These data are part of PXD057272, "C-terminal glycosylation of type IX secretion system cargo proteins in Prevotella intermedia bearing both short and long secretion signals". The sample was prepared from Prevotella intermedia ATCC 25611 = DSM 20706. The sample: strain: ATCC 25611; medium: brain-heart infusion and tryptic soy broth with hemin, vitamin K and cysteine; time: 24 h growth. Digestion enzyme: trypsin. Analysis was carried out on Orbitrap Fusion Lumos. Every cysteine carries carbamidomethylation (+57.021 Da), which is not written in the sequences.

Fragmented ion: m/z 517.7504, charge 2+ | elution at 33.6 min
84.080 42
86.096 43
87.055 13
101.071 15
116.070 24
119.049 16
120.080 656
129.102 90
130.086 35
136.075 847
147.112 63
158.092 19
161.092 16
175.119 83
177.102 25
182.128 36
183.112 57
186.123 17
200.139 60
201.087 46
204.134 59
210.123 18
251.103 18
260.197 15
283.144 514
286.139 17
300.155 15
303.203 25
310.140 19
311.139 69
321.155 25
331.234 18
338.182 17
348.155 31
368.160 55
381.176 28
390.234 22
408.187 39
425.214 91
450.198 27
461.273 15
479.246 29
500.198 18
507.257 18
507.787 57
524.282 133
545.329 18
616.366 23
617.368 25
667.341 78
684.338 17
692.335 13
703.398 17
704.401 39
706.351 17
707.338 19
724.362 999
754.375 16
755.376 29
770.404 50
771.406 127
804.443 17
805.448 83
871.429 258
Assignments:
ion	m/z
y1 +R	175.119
y2 +Y	338.182
y3 +S	425.214
y5 +EL	667.341
y6 +G	724.362
y7 +F	871.429
b2 +YF	311.139
b3 +G	368.160
y1-NH3	158.092
y2-NH3	321.155
y3-NH3	408.187
y6-H2O	706.351
y6-NH3	707.338
a2	283.144
int(SY)	251.103
int(GEL)	300.155
L/I immonium	86.096
F immonium	120.080
Y immonium	136.075
Proposed peptide: YFGELSYR
How sure: 0.99
Formula: C49H67N11O14 | Calculated mass: 1033.4869 Da | Error: -0.6 ppm | Bonds covered: 6 of 7 | Organism: Prevotella intermedia | Order taken from the database: E4-L5